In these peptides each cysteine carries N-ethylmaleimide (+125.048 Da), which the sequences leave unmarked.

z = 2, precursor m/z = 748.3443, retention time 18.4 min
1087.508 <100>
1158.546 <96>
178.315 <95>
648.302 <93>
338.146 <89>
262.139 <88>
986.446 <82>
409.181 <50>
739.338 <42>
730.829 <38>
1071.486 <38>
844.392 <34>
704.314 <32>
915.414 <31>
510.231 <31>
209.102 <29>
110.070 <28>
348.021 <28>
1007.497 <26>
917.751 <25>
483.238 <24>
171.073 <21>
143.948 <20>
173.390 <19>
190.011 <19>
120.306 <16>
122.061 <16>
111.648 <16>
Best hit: AEHATAAYQQYN[Deamidated]K, probable
Theoretical neutral mass: 1494.6739 Da
Observed mass: 1494.674 Da
Residues the ladder does not order: A1-E2, Y8-Q10, N12-K13
Assignments: 1087.51 (y9), 1158.55 (y10), 648.30 (y11 2+), 338.15 (b3), 262.14 (y2), 986.45 (y8), 409.18 (b4), 739.34 (precursor-H2O 2+), 1071.49 (b10), 844.39 (y6), 704.31 (y12-NH3 2+), 915.41 (y7), 510.23 (b5), 209.10 (HA internal), 110.07 (imm. H)

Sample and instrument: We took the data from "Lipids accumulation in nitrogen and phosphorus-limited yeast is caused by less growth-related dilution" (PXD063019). The study's record names Yarrowia lipolytica and Rhodotorula toruloides. Recorded for this sample: strain: IFO0880; material: cells; method: label-free data-dependent acquisition, Orbitrap Fusion Lumos. The digesting enzyme was trypsin. Fragmentation: HCD.